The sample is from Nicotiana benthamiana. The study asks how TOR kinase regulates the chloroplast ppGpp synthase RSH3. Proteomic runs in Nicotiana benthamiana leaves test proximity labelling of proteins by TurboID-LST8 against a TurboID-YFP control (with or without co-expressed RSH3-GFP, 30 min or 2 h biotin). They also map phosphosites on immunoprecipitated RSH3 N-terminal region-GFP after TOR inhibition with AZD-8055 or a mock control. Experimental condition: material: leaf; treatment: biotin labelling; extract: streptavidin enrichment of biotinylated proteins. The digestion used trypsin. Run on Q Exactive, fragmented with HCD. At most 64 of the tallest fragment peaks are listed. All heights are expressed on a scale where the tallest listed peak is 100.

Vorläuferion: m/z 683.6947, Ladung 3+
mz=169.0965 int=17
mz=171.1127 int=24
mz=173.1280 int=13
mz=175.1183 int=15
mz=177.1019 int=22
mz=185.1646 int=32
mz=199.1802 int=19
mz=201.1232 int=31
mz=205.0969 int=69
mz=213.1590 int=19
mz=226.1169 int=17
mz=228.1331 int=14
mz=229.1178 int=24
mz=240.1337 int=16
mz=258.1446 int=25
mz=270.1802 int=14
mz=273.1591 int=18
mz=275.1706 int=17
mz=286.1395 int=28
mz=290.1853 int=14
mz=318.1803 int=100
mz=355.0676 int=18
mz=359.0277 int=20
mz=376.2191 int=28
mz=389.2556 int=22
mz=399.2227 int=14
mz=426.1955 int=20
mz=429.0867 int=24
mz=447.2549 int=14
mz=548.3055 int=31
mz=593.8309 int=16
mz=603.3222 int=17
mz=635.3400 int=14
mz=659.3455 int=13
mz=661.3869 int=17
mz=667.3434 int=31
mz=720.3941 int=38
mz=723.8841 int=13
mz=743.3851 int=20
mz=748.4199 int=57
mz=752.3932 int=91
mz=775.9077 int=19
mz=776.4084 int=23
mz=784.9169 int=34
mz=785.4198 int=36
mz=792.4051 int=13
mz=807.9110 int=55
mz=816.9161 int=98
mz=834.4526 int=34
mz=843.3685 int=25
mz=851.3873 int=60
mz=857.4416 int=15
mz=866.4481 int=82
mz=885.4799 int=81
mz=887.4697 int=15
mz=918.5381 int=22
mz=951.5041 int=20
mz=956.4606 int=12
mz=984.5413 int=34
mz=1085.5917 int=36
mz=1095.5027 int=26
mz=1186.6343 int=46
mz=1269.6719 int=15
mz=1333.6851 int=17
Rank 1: FGIVEGLM(ox)TTVHSLTATQK
Estimated confidence: possible, 50%
Not ruled out: FGIVEGLM(ox)TTVHSITATQK (possible, 50%)
Neutral mass: 2048.062 Da
Peaks accounted for (top candidate):
mz=169.0965 int=17 <unknown>
mz=171.1127 int=24 <internal-GI>
mz=173.1280 int=13 <internal-TV-CO>
mz=175.1183 int=15 <unknown>
mz=177.1019 int=22 <a2>
mz=185.1646 int=32 <internal-IV-CO>
mz=199.1802 int=19 <unknown>
mz=201.1232 int=31 <internal-TV>
mz=205.0969 int=69 <b2>
mz=213.1590 int=19 <internal-IV>
mz=226.1169 int=17 <unknown>
mz=228.1331 int=14 <unknown>
mz=229.1178 int=24 <internal-VE>
mz=240.1337 int=16 <unknown>
mz=258.1446 int=25 <y2-NH3>
mz=270.1802 int=14 <internal-GIV>
mz=273.1591 int=18 <unknown>
mz=275.1706 int=17 <y2>
mz=286.1395 int=28 <internal-VEG>
mz=290.1853 int=14 <a3>
mz=318.1803 int=100 <b3>
mz=355.0676 int=18 <unknown>
mz=359.0277 int=20 <unknown>
mz=376.2191 int=28 <y3>
mz=389.2556 int=22 <unknown>
mz=399.2227 int=14 <internal-GIVE>
mz=426.1955 int=20 <unknown>
mz=429.0867 int=24 <unknown>
mz=447.2549 int=14 <y4>
mz=548.3055 int=31 <y5>
mz=593.8309 int=16 <y11 2+>
mz=603.3222 int=17 <unknown>
mz=635.3400 int=14 <y12-CH4SO 2+>
mz=659.3455 int=13 <unknown>
mz=661.3869 int=17 <y6>
mz=667.3434 int=31 <y12 2+>
mz=720.3941 int=38 <y14-CH4SO 2+>
mz=723.8841 int=13 <y13 2+>
mz=743.3851 int=20 <y14-H2O 2+>
mz=748.4199 int=57 <y7>
mz=752.3932 int=91 <y14 2+>
mz=775.9077 int=19 <unknown>
mz=776.4084 int=23 <unknown>
mz=784.9169 int=34 <y15-CH4SO 2+>
mz=785.4198 int=36 <y15-CH4SO 2+ isotope>
mz=792.4051 int=13 <unknown>
mz=807.9110 int=55 <y15-H2O 2+>
mz=816.9161 int=98 <y15 2+>
mz=834.4526 int=34 <y16-CH4SO 2+>
mz=843.3685 int=25 <unknown>
mz=851.3873 int=60 <unknown>
mz=857.4416 int=15 <y16-H2O 2+>
mz=866.4481 int=82 <y16 2+>
mz=885.4799 int=81 <y8>
mz=887.4697 int=15 <unknown>
mz=918.5381 int=22 <unknown>
mz=951.5041 int=20 <y18 2+>
mz=956.4606 int=12 <unknown>
mz=984.5413 int=34 <y9>
mz=1085.5917 int=36 <y10>
mz=1095.5027 int=26 <unknown>
mz=1186.6343 int=46 <y11>
mz=1269.6719 int=15 <y12-CH4SO>
mz=1333.6851 int=17 <y12>